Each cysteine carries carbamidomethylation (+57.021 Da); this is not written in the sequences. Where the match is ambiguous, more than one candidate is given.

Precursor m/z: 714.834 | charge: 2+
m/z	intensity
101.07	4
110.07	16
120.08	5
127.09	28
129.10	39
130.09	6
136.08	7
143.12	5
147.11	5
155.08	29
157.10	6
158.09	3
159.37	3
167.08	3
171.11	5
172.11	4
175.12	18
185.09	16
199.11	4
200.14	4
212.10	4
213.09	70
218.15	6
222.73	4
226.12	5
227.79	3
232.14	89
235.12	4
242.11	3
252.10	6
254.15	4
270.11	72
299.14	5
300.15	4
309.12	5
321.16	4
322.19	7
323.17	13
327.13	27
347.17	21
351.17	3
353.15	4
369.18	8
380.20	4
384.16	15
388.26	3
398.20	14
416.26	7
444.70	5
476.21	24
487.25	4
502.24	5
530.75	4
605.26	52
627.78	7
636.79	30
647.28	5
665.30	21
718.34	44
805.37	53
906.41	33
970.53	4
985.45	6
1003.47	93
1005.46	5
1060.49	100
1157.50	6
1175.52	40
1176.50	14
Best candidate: VGPDGPTSLEEDGR [99%]
PTMs: none; Backbone bonds with an ion: 13 of 13; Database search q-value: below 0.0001; Taxon: Neurospora crassa; Order not shown by the fragments: none
Labelled peaks: y1 at 175.12; y2 at 232.14; y3 at 347.17; y4 at 476.21; y5 at 605.26; y6 at 718.34; y7 at 805.37; y8 at 906.41; y9 at 1003.47; y9(2+) at 502.24; y10 at 1060.49; y10(2+) at 530.75; y11 at 1175.52; y12(2+) at 636.79; y13(2+) at 665.30; b2 at 157.10; b3 at 254.15; b4 at 369.18; y1-NH3 at 158.09; y8-H2O(2+) at 444.70; y11-H2O at 1157.50; y12-H2O(2+) at 627.78; b4-H2O at 351.17; a2 at 129.10; internal-GP-CO at 127.09; internal-GP at 155.08; internal-PT-CO at 171.11; internal-PD-CO at 185.09; internal-PT at 199.11; internal-PD at 213.09; internal-GPD at 270.11; internal-GPDG at 327.13

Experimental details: The sample analysed here came from Neurospora crassa. Cleaved with trypsin. Mass spectrometer: Q Exactive.